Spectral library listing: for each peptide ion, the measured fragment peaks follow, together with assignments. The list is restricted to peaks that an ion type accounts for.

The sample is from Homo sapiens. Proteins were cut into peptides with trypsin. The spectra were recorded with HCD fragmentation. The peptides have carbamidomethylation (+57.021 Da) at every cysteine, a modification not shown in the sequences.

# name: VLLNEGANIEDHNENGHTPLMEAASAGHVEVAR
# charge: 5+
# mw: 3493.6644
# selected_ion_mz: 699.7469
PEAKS
110.073 [17.7] = immonium H
175.121 [8.9] = y1
183.151 [10.3] = internal PL-CO
185.167 [100.0] = a2
211.146 [14.8] = internal PL
213.162 [62.8] = b2
226.084 [8.4] = internal NE-H2O
228.136 [19.9] = internal LN
244.095 [15.2] = internal NE
345.228 [17.5] = y3
355.704 [23.0] = y6(2+)
384.217 [9.2] = y7(2+)
419.734 [9.2] = y8(2+)
463.250 [12.7] = y9(2+)
474.271 [32.7] = y4
513.266 [10.0] = y15(3+)
534.288 [13.2] = y11(2+)
573.340 [39.0] = y5
598.812 [8.7] = y12(2+)
664.334 [16.1] = y13(2+)
710.403 [20.8] = y6
767.425 [53.6] = y7
769.402 [53.6] = y15(2+)
776.374 [8.2] = y22(3+)
819.921 [12.4] = y16(2+)
838.462 [27.5] = y8
857.729 [10.6] = y24(3+)
895.421 [10.1] = y25(3+)
925.493 [47.6] = y9
970.458 [10.7] = b18-H2O(2+)
996.534 [36.4] = y10
1019.474 [9.0] = b19-NH3(2+)
1067.570 [27.2] = y11
1196.618 [13.5] = y12
1327.667 [9.0] = y13
1537.786 [9.4] = y15
END
Confidence: almost certain